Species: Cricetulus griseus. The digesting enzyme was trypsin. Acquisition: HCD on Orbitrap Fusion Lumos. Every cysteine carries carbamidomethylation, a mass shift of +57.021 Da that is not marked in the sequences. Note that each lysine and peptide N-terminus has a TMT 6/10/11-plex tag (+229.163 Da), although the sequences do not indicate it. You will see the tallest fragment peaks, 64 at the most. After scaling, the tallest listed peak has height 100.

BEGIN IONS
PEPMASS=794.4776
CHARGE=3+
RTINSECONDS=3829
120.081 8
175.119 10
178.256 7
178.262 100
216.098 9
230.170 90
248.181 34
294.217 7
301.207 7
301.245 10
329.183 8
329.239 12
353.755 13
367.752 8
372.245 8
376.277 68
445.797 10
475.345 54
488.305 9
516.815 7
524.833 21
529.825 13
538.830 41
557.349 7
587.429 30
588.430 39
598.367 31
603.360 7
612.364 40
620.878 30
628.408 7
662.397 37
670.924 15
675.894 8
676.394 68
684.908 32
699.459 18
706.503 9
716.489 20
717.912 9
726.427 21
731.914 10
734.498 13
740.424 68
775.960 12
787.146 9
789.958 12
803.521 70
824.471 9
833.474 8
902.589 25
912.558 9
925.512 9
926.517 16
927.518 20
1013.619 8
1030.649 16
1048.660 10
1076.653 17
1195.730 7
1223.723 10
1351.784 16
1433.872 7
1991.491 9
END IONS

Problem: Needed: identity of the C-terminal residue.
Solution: Residue: lysine (K).

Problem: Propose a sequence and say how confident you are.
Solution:
#1 KFPSGTFQQVSQLVK [0.99]

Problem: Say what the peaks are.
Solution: [(376.277, "y1 +K"), (475.345, "y2 +V"), (588.430, "y3 +L"), (716.489, "y4 +Q"), (803.521, "y5 +S"), (902.589, "y6 +V"), (1030.649, "y7 +Q"), (824.471, "y13^2"), (587.429, "b1 +K"), (294.217, "b1^2"), (734.498, "b2 +F"), (367.752, "b2^2"), (488.305, "b5^2 +PSG"), (1076.653, "b6 +T"), (538.830, "b6^2"), (1223.723, "b7 +F"), (612.364, "b7^2"), (1351.784, "b8 +Q"), (676.394, "b8^2"), (740.424, "b9^2 +Q"), (789.958, "b10^2 +V"), (833.474, "b11^2 +S"), (699.459, "y4-NH3"), (1013.619, "y7-NH3"), (529.825, "b6-H2O^2"), (603.360, "b7-H2O^2"), (731.914, "b9-NH3^2"), (706.503, "a2"), (1048.660, "a6"), (1195.730, "a7"), (216.098, "int. SQ"), (329.183, "int. SQL"), (120.081, "imm(F)"), (230.170, "cleaved tag")]

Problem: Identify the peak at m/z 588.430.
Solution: m/z 588.430, ion y3, the last 3 residues (LVK), charge 1+.

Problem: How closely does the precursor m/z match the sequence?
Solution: The calculated value is m/z 794.4768, and the resulting error is +1.0 ppm.

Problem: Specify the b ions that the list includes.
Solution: b1, b2, b5, b6, b7, b8, b9, b10 and b11.

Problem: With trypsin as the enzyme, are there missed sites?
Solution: The sequence shows 1: after K1.